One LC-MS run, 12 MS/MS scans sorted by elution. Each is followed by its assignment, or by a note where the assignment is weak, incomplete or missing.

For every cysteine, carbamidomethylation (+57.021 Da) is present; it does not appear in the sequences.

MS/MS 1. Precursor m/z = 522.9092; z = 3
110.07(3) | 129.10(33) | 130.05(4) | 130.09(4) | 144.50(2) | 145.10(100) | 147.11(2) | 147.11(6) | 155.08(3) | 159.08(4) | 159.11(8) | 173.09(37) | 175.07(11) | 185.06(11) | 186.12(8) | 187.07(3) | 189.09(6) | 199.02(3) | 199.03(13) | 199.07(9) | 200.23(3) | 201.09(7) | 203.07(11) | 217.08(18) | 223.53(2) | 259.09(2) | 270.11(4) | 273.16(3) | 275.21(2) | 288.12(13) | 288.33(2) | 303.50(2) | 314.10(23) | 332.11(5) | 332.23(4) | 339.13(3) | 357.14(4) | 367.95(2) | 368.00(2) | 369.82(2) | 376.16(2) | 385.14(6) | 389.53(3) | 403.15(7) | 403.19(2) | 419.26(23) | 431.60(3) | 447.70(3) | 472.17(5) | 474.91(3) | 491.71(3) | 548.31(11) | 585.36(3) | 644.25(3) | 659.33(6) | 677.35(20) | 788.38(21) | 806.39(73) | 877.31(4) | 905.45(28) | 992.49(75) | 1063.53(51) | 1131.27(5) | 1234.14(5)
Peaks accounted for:
  129.10 y1-H2O
  130.09 y1-NH3
  145.10 a2
  147.11 y1
  155.08 b2-H2O
  159.08 int. AS
  173.09 b2
  175.07 int. DS-CO
  185.06 int. DS-H2O
  186.12 int. GK
  187.07 int. AD
  189.09 int. SE-CO
  199.07 int. SE-H2O
  201.09 int. EA
  203.07 int. DS
  217.08 int. SE
  259.09 int. EE
  270.11 b3-H2O
  273.16 int. SGK
  275.21 y2
  288.12 b3
  314.10 int. DSE-H2O
  332.11 int. DSE
  332.23 y3
  357.14 b4-H2O
  403.15 int. ADSE
  419.26 y4
  548.31 y5
  644.25 b7-H2O
  659.33 y6-H2O
  677.35 y6
  788.38 y7-H2O
  806.39 y7
  905.45 y8
  992.49 y9
  1063.53 y10
Best candidate: TADSEASVEEESGKK (prob. 99%)

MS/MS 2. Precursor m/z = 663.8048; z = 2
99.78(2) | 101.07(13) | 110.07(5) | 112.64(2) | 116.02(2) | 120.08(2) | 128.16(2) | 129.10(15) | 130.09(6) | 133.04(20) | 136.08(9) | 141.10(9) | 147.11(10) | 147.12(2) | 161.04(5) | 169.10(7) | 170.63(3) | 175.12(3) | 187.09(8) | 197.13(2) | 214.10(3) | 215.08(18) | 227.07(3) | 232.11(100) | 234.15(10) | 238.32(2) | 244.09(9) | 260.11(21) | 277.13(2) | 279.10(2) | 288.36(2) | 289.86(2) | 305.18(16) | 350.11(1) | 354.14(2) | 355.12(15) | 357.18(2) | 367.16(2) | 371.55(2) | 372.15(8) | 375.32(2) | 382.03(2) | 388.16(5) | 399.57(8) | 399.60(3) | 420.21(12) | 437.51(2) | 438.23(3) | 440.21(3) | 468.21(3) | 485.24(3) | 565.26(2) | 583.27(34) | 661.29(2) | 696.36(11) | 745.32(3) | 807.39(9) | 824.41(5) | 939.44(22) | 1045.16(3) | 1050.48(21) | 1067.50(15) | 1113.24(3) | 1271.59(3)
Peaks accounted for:
  101.07 imm(Q)
  129.10 y1-H2O
  130.09 y1-NH3
  133.04 a1
  136.08 imm(Y)
  147.11 y1
  232.11 a2
  234.15 y2
  244.09 int. QD
  260.11 b2
  279.10 int. YD
  305.18 y3
  357.18 int. DQI
  372.15 int. QDQ
  388.16 b3
  420.21 y4
  485.24 int. QDQI
  565.26 y5-H2O
  583.27 y5
  696.36 y6
  807.39 y7-NH3
  824.41 y7
  939.44 y8
  1050.48 y9-NH3
  1067.50 y9
Best candidate: CVQDQIYDASK (prob. 99%)

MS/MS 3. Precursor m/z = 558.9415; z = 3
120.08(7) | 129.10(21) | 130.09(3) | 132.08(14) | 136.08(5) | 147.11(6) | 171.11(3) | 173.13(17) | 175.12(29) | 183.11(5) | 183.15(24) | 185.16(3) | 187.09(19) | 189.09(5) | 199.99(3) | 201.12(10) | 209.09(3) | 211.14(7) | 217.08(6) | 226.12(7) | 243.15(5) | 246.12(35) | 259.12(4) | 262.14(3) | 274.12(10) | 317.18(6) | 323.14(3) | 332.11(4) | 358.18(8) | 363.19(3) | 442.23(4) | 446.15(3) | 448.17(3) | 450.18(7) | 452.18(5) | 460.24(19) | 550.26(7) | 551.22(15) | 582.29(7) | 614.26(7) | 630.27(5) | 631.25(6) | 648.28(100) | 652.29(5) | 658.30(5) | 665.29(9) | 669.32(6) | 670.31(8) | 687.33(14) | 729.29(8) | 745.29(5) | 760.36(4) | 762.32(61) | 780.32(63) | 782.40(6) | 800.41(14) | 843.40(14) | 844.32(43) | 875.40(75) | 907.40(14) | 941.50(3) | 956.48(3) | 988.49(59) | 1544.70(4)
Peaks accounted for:
  173.13 a2
  175.12 y1
  183.11 b2-H2O
  189.09 int. SE-CO
  201.12 b2
  217.08 int. SE
  243.15 int. NK
  332.11 int. SED
  446.15 int. SEDN
  450.18 y3
  551.22 y4
  630.27 y5-H2O
  631.25 y5-NH3
  648.28 y5
  669.32 b6-H2O
  670.31 b6-NH3
  687.33 b6
  745.29 y6-NH3
  762.32 y6
  782.40 b7-H2O
  800.41 b7
  875.40 y7
  988.49 y8
  1544.70 y13-NH3
Best candidate: ISEDNKLLNPTCDR (prob. 99%)

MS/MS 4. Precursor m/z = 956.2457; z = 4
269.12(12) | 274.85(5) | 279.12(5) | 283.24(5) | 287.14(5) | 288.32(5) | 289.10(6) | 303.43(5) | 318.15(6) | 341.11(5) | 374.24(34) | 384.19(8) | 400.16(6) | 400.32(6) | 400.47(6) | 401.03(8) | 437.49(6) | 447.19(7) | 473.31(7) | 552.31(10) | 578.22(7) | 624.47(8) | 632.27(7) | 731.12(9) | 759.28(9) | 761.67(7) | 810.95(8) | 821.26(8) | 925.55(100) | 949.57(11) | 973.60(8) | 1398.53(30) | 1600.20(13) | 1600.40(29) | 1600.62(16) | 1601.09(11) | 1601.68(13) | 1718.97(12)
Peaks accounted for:
  269.12 b3-H2O
  287.14 b3
  318.15 int. PYG
  374.24 y3
  384.19 b4
  447.19 int. PYGE
  473.31 y4
  552.31 int. PLQNV
  925.55 y8
Best candidate: ATNPYGECSTTCQVDIKPARPPVIIQPLQNVNLK (prob. 60%)

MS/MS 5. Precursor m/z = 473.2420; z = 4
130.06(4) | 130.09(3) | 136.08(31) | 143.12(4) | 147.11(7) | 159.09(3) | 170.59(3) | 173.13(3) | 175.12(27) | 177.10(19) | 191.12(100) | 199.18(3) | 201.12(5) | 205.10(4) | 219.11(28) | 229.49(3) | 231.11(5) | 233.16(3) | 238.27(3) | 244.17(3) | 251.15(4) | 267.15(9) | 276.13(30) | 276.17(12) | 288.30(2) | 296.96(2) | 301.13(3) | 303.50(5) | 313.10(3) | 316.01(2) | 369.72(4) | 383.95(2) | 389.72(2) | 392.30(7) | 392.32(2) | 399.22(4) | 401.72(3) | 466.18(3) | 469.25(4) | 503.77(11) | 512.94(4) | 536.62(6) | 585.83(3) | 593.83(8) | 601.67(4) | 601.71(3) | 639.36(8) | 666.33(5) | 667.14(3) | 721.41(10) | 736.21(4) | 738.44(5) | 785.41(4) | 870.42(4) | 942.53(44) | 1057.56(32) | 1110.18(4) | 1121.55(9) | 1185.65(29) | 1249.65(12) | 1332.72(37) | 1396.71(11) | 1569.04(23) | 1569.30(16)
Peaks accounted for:
  175.12 y1
  191.12 a2
  219.11 b2
  276.13 int. FAG
  369.72 y6-CH4SO^2
  401.72 y6^2
  503.77 y8^2
  738.44 y6-CH4SO
  785.41 y6-NH3
  942.53 y8-CH4SO
  1057.56 y9-CH4SO
  1121.55 y9
  1185.65 y10-CH4SO
  1249.65 y10
  1332.72 y11-CH4SO
  1396.71 y11
Best candidate: AFAGFFKDGFPNLM(ox)RR (prob. 90%)

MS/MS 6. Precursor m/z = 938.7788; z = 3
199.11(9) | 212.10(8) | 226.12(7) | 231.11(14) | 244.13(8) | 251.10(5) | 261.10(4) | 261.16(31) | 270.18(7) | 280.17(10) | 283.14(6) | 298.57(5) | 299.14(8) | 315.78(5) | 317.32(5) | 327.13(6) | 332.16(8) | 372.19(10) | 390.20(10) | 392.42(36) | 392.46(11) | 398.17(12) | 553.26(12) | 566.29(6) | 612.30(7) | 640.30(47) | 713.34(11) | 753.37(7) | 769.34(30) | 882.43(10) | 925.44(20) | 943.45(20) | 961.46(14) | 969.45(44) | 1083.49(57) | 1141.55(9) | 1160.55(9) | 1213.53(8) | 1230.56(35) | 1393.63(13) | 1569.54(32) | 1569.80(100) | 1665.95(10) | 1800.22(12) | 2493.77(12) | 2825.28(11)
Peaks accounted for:
  199.11 int. TP
  212.10 int. PN
  231.11 b2-H2O
  244.13 y2-NH3
  251.10 int. SY
  261.16 y2
  299.14 int. YY-CO
  327.13 int. YY
  332.16 b3-H2O
  372.19 y3-H2O
  390.20 y3
  398.17 int. PNGE
  553.26 y4
  612.30 int. PNGETI
  640.30 y5
  769.34 y6
  882.43 y7
  943.45 b9-H2O
  961.46 b9
  969.45 y8
  1083.49 y9
  1141.55 b11-H2O
  1213.53 y10-NH3
  1230.56 y10
  1393.63 y11
Best candidate: FTTPNGETIPTVYYFNSIESYENK (prob. 90%)

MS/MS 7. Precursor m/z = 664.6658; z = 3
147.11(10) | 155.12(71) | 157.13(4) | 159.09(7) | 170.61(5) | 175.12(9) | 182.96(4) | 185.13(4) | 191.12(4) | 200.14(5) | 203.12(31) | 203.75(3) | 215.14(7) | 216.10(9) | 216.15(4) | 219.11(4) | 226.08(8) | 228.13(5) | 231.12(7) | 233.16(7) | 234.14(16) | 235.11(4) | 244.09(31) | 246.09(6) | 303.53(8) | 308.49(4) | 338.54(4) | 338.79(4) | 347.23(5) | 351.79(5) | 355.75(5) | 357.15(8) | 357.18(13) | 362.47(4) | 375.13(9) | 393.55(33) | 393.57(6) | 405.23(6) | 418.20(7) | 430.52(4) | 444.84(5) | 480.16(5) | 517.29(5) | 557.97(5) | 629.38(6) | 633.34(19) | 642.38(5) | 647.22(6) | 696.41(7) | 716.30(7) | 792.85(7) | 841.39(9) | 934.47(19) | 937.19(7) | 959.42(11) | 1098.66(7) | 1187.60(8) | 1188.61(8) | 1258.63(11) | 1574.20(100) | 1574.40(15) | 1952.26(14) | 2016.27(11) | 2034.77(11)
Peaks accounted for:
  147.11 y1
  203.12 a2
  231.12 b2
  234.14 y2
  347.23 y3
  642.38 y6-NH3
  1187.60 y10
  1188.61 y10 M+1
  1258.63 y11
Best candidate: VMNEIFADFEHQLALSK (prob. 90%)

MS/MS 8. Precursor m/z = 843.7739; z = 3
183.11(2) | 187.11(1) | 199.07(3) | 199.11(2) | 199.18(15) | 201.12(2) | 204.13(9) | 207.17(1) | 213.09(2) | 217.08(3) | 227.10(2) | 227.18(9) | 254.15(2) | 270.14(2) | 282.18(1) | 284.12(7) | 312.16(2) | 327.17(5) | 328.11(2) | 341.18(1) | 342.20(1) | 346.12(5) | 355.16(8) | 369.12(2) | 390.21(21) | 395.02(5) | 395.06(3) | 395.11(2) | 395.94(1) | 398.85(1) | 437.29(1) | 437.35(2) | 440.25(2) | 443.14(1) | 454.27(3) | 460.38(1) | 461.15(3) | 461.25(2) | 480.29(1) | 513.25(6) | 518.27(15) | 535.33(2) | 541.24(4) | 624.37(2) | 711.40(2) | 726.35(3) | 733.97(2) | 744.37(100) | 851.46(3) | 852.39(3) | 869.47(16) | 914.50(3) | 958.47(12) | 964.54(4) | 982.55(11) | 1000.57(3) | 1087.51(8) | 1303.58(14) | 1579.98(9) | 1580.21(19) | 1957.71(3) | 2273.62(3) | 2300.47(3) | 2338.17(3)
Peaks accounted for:
  183.11 int. SL-H2O
  187.11 y2-NH3
  199.07 int. DT-H2O
  199.11 int. PE-CO
  199.18 a2
  201.12 int. SL
  204.13 y2
  217.08 int. DT
  227.10 int. PE
  227.18 b2
  284.12 int. PEG
  312.16 int. DVP
  328.11 int. DTE-H2O
  342.20 int. LLD
  346.12 int. DTE
  355.16 int. PEGA
  390.21 y3
  454.27 b5-H2O
  461.15 int. DTED
  461.25 y4
  518.27 y5
  541.24 int. PEGAW
  624.37 b7-H2O
  711.40 b8-H2O
  726.35 y7-H2O
  744.37 y7
  869.47 b10-H2O
  958.47 y9
  982.55 b11-H2O
  1000.57 b11
  1087.51 y10
  1303.58 y12
Best candidate: LIGTSVASASLLLDTEDVPEGAWGK (prob. 90%)

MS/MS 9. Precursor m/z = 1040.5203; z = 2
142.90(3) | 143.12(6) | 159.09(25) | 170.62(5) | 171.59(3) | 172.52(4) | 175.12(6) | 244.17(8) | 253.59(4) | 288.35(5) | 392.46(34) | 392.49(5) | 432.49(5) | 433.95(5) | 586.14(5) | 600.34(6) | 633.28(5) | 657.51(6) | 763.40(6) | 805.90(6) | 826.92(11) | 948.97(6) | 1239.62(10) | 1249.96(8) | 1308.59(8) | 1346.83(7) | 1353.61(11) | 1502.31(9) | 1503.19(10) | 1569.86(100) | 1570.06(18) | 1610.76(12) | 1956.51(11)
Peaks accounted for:
  143.12 a2
  159.09 imm(W)
  244.17 y2
  600.34 y5
  763.40 y6
  805.90 y13^2
  1239.62 y10
  1610.76 y13
Best candidate: GIIWNEQSLFEYLENPK (prob. 90%)

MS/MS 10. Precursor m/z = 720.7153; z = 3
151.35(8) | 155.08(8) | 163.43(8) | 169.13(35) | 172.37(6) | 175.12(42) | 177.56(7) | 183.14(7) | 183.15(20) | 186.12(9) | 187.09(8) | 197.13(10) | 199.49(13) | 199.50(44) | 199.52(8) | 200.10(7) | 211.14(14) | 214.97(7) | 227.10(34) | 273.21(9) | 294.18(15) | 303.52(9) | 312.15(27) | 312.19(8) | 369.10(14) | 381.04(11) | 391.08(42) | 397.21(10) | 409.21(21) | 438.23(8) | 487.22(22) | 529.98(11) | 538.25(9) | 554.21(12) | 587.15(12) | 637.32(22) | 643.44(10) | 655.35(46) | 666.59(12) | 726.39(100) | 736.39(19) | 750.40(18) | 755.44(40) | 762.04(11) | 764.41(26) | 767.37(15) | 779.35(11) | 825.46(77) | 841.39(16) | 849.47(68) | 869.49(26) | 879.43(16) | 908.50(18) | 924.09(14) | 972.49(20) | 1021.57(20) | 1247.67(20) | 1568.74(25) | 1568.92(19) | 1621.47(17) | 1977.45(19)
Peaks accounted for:
  175.12 y1
  183.15 a2
  211.14 b2
  294.18 int. PPV
  312.15 int. PVD
  409.21 int. PPVD
  487.22 int. PEIM(ox)
  538.25 int. PPVDE
  637.32 int. PPVDEV
  655.35 y5
  726.39 y6
  750.40 b7
  825.46 y7
  849.47 b8
  908.50 y8-CH4SO
  972.49 y8
  1247.67 y11-CH4SO
Best candidate: LPPVDEVVPEIM(ox)VAYFGLR (prob. 90%)

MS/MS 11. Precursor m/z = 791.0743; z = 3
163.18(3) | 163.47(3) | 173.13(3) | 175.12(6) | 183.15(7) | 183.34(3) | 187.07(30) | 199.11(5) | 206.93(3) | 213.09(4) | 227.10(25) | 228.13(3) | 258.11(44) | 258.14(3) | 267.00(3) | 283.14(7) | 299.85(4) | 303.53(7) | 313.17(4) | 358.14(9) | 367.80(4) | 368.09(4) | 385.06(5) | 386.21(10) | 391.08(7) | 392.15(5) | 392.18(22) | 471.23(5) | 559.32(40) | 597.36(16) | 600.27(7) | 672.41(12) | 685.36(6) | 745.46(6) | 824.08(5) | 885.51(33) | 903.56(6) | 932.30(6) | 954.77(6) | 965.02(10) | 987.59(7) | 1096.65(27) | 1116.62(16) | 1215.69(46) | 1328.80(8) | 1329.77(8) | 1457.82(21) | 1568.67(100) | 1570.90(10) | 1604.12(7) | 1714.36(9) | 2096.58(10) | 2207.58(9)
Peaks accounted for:
  187.07 b2
  258.11 b3
  358.14 int. PEM
  471.23 int. PEML
  600.27 int. PEMLE
  745.46 y6
  987.59 y8
  1116.62 y9
  1215.69 y10
  1328.80 y11
  1457.82 y12
  1570.90 y13
Best candidate: ADAADPEMLELVELEIRDTLK (prob. 90%)

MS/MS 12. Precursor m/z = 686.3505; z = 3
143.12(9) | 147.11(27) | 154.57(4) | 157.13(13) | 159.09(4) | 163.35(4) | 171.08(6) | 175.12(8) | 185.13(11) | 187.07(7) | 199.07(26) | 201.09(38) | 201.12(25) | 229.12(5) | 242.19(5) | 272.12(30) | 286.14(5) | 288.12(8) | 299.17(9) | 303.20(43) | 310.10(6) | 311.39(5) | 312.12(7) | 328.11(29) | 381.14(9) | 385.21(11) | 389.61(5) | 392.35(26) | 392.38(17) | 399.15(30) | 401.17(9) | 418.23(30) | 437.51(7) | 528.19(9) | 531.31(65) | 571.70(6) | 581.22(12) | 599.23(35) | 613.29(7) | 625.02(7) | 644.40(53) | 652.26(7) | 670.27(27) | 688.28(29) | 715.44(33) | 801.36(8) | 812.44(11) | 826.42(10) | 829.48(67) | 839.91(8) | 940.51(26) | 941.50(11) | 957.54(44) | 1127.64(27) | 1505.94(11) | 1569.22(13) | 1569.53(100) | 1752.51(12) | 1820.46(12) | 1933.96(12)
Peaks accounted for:
  147.11 y1
  157.13 int. AI-CO
  185.13 int. AI
  187.07 int. EG
  199.07 b2-H2O
  201.09 int. EA
  201.12 int. LD-CO
  229.12 int. LD
  272.12 int. AEA
  286.14 int. LDG
  288.12 int. SEA
  299.17 int. GLQ
  303.20 y3
  328.11 b3-H2O
  385.21 int. EAAI
  399.15 b4-H2O
  401.17 int. EAEA
  418.23 y4
  528.19 b5-H2O
  531.31 y5
  599.23 b6-H2O
  644.40 y6
  670.27 b7-H2O
  688.28 b7
  715.44 y7
  801.36 b8
  812.44 y8-NH3
  829.48 y8
  940.51 y9-NH3
  957.54 y9
  1127.64 y11
Best candidate: ESEAEAAIEGLQNAILDGVK (prob. 99%)

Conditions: Species: Schistosoma mansoni. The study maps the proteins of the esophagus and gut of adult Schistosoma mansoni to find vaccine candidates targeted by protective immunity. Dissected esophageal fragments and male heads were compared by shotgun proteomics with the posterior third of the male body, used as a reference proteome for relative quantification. Conditions of this sample: material: esophageal fragment; time: adult, 45 days after mouse infection. Digestion enzyme: trypsin.